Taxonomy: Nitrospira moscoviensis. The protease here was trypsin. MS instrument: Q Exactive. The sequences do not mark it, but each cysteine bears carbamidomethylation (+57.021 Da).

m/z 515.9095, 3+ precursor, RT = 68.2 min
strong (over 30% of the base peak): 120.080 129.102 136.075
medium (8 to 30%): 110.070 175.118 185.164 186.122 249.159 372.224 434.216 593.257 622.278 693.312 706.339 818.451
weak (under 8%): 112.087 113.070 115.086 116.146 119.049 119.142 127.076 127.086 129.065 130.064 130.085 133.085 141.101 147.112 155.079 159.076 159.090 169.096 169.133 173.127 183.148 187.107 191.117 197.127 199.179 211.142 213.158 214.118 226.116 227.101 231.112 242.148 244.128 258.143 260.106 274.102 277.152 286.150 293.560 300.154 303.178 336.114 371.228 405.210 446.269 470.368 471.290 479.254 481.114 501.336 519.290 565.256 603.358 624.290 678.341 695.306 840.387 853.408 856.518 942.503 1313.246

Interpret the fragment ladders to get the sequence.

The precursor's neutral mass is 1544.707 Da, given m/z 515.9095 and charge 3+.

With water plus a proton (19.018) as the starting point, the y ladder from the C-terminus reads:
y1 175.118: +156.100 = R
y2 303.178: +128.060 = Q
y3 434.216: +131.038 = M
y4 565.256: +131.040 = M
y5 622.278: +57.022 = G
y6 693.312: +71.034 = A
y7 840.387: +147.075 = F
Intact peptide (MH+) less the final y ion: 705.33 = a gap of unknown composition

b ions: N-terminus first, starting mass one proton (1.007):
b2 258.143: +257.136 = perhaps A + W, or E + K, or R + T (order unknown)
b? 593.257: +335.114 = a gap of unknown composition
b? 706.339: +113.082 = L/I
b? 853.408: +147.069 = F

The steps fix {257.136}{335.114}LFAGMMQR, where a mass stands for residues that they leave open. L = Leu or Ile.

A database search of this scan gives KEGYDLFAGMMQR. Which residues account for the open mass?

KE accounts for the 257.136 gap (calc. 257.138).
GYD accounts for the 335.114 gap (calc. 335.112).
The peptide's calculated mass is 1544.712 Da.

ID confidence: very strong
Explained peaks: 175.118: y1; 303.178: y2; 434.216: y3; 565.256: y4; 622.278: y5; 693.312: y6; 840.387: y7; 258.143: b2; 593.257: b5; 706.339: b6; 853.408: b7; 286.150: y2-NH3; 678.341: a6; 129.065: AG internal; 260.106: MQ internal; 112.087: imm(R-NH3); 120.080: imm(F); 136.075: imm(Y)